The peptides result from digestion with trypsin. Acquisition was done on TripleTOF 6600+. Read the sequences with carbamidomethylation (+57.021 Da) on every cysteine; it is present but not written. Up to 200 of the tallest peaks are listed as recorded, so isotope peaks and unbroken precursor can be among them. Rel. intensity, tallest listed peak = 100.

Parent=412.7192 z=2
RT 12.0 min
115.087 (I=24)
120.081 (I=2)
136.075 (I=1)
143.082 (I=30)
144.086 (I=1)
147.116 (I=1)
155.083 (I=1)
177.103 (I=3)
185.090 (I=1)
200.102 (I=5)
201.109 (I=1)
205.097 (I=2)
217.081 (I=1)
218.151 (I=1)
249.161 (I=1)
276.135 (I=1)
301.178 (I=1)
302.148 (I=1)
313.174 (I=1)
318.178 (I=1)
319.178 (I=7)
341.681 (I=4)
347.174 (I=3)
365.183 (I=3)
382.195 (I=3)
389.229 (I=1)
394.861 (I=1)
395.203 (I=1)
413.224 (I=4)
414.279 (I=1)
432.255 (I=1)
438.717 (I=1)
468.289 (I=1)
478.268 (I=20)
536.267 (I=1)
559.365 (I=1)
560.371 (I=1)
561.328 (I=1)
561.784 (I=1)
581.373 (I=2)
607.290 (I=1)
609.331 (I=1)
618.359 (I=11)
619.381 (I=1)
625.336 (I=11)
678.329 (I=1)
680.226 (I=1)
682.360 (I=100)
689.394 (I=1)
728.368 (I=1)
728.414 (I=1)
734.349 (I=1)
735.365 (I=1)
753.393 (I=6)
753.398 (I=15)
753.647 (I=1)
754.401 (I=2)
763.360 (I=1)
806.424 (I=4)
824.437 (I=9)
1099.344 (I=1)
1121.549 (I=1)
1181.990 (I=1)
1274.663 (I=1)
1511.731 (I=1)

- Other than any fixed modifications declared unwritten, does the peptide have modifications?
  Yes, this peptide carries oxidation on M6.

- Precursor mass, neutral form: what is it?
  823.424 Da, from (m/z − 1.00728) × 2.

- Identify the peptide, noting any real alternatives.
  AAGFLM[Oxidation]AK (confidence 98%)

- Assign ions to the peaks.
  a2+: 115.087
imm(F): 120.081
b2+: 143.082
b2+ iso1: 144.086
internal-GF-CO: 177.103
b3+: 200.102
internal-GF: 205.097
y2+: 218.151
internal-AGF: 276.135
y5++: 313.174
a4+: 319.178
y6++: 341.681
b4+: 347.174
y3+: 365.183
y4+: 478.268
b6+: 607.290
y6-CH4SO+: 618.359
y5+: 625.336
b7+: 678.329
y6+: 682.360
y7+: 753.398
y7+ iso1: 754.401
precursor+: 824.437

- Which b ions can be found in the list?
  b2, b3, b4, b6 and b7.

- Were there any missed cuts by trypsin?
  Missed cleavages: none.